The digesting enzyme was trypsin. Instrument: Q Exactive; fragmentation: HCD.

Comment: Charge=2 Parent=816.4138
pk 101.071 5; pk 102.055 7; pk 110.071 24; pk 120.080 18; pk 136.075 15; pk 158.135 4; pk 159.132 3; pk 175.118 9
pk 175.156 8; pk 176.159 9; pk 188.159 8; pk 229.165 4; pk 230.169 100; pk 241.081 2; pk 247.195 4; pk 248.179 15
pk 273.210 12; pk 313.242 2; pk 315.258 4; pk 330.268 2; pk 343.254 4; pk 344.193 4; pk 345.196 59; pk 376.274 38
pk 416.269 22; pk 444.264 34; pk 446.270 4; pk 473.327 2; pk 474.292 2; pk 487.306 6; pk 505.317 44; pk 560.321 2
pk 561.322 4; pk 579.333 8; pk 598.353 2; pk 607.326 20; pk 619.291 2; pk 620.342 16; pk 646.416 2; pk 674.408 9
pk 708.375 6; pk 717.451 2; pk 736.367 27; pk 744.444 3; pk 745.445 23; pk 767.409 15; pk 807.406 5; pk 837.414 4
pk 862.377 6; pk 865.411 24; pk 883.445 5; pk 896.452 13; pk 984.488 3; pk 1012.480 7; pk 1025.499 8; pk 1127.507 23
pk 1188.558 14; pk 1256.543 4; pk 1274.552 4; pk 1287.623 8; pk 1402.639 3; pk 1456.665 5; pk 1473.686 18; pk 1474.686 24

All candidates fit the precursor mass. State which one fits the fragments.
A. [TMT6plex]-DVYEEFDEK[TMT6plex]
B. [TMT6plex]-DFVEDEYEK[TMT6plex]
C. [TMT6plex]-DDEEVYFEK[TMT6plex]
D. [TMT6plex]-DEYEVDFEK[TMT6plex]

Final answer: A, [TMT6plex]-DVYEEFDEK[TMT6plex]. b and y ions with a match: 16 for A, 6 for B, 6 for C and 8 for D.

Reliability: 99%
Annotated peaks:
102.055: immonium E
120.080: immonium F
136.075: immonium Y
230.169: whole tag
345.196: b(1)
376.274: y(1)
416.269: a(2)
444.264: b(2)
487.306: y(2)-H2O
505.317: y(2)
579.333: a(3)
607.326: b(3)
620.342: y(3)
708.375: a(4)
736.367: b(4)
767.409: y(4)
807.406: prec-H2O++
837.414: a(5)
865.411: b(5)
896.452: y(5)
984.488: a(6)
1012.480: b(6)
1025.499: y(6)
1127.507: b(7)
1188.558: y(7)
1256.543: b(8)
1287.623: y(8)